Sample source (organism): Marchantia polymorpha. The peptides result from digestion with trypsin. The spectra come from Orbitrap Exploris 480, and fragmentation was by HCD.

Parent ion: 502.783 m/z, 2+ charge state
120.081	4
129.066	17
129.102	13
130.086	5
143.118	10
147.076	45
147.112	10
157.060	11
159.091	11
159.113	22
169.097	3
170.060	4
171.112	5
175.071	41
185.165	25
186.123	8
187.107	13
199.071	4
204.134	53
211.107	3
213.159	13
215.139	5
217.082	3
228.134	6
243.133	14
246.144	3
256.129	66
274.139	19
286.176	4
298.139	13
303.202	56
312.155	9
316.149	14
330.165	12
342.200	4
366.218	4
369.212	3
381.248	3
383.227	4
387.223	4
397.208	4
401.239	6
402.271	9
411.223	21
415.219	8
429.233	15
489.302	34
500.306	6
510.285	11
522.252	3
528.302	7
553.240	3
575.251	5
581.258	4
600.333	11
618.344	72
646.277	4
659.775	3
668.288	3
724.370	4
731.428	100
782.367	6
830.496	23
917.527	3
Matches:
* SSVLESVVGK | high, 99%
Molecular formula: C43H77N11O16
Calculated mass: 1003.5550 Da
Bond coverage: 9 of 9
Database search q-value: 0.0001
Residues whose order the peaks leave open: none
Labelled peaks: 129.102: y1-H2O | 130.086: y1-NH3 | 147.076: a2 | 147.112: y1 | 157.060: b2-H2O | 175.071: b2 | 185.165: internal-VL-CO | 186.123: y2-H2O | 187.107: y2-NH3 | 199.071: internal-ES-H2O | 204.134: y2 | 213.159: internal-VL | 215.139: internal-LE-CO | 217.082: internal-ES | 243.133: internal-LE | 246.144: a3 | 256.129: b3-H2O | 274.139: b3 | 286.176: y3-NH3 | 298.139: internal-ESV-H2O | 303.202: y3 | 312.155: internal-LES-H2O | 316.149: internal-ESV | 330.165: internal-LES | 342.200: internal-VLE | 366.218: y7(2+) | 369.212: b4-H2O | 387.223: b4 | 402.271: y4 | 415.219: internal-ESVV | 429.233: internal-SVLE | 489.302: y5 | 600.333: y6-H2O | 618.344: y6 | 731.428: y7 | 830.496: y8 | 917.527: y9